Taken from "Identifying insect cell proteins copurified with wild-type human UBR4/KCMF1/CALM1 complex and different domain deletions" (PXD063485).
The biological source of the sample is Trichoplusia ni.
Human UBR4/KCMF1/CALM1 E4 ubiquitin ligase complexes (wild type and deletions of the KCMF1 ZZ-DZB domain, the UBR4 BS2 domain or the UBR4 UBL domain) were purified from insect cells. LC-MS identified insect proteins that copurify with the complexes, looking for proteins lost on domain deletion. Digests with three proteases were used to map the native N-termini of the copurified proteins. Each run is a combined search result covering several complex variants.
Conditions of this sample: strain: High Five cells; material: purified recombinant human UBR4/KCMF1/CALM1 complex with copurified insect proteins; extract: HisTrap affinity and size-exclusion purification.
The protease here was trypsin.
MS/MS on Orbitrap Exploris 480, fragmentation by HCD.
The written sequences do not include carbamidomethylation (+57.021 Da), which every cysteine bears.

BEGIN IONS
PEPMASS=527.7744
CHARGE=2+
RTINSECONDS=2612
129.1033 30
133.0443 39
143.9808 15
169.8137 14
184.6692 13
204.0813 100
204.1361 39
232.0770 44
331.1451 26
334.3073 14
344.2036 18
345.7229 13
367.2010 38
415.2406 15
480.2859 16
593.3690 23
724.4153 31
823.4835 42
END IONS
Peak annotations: 204.0813 (a2), 232.0770 (b2), 823.4835 (y7), 204.1361 (y2), 133.0443 (a1), 367.2010 (y3), 724.4153 (y6), 129.1033 (y1-18), 331.1451 (b3), 593.3690 (y5), 344.2036 (int. VML), 480.2859 (y4), 415.2406 (int. AVML)
Candidate sequences:
#1 CAVMLLYGK [99%]
PTMs: only the fixed ones
Chemical formula: C47H79N11O12S2
Mass error: -0.8 ppm
Intensity explained: 87%
Bonds covered: 6 of 8
Protein: Cleavage and polyadenylation specificity factor subunit 1 (LOC113499249, A0A7E5W4M1)
Taxon: Trichoplusia ni
Observed mass: 1053.534 Da
Order not shown by the fragments: C1-A2, G8-K9